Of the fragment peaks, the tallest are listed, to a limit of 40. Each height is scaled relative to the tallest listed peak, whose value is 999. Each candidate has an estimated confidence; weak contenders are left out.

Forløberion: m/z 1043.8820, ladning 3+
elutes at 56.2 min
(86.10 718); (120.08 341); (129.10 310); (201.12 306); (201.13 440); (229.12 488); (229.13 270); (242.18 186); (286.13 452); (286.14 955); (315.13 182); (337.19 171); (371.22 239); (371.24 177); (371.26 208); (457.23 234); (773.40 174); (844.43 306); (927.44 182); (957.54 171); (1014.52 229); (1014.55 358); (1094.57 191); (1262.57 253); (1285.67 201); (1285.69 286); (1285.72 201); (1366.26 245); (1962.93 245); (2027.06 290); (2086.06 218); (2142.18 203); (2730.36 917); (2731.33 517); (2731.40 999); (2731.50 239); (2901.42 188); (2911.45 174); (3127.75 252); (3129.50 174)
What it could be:
* VEGLPSAMANELLKFEDGTLGLALNLEER [low, 60%]
Fragment annotation:
(86.10 718) <Imm-L/I>; (120.08 341) <Imm-F>; (129.10 310) <unassigned>; (201.12 306) <unassigned>; (201.13 440) <a(2)>; (229.12 488) <unassigned>; (229.13 270) <unassigned>; (242.18 186) <unassigned>; (286.13 452) <unassigned>; (286.14 955) <b(3)>; (315.13 182) <internal ANE>; (337.19 171) <unassigned>; (371.22 239) <unassigned>; (371.24 177) <unassigned>; (371.26 208) <unassigned>; (457.23 234) <unassigned>; (773.40 174) <unassigned>; (844.43 306) <unassigned>; (927.44 182) <unassigned>; (957.54 171) <y(8)>; (1014.52 229) <unassigned>; (1014.55 358) <y(9)>; (1094.57 191) <unassigned>; (1262.57 253) <unassigned>; (1285.67 201) <unassigned>; (1285.69 286) <unassigned>; (1285.72 201) <y(12)>; (1366.26 245) <unassigned>; (1962.93 245) <unassigned>; (2027.06 290) <unassigned>; (2086.06 218) <unassigned>; (2142.18 203) <y(19)-H2O>; (2730.36 917) <unassigned>; (2731.33 517) <unassigned>; (2731.40 999) <y(25)>; (2731.50 239) <unassigned>; (2901.42 188) <unassigned>; (2911.45 174) <unassigned>; (3127.75 252) <unassigned>; (3129.50 174) <unassigned>

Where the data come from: The sample is from Streptomyces globisporus. The peptides come from proteins digested with trypsin. Acquisition was done on TripleTOF 5600.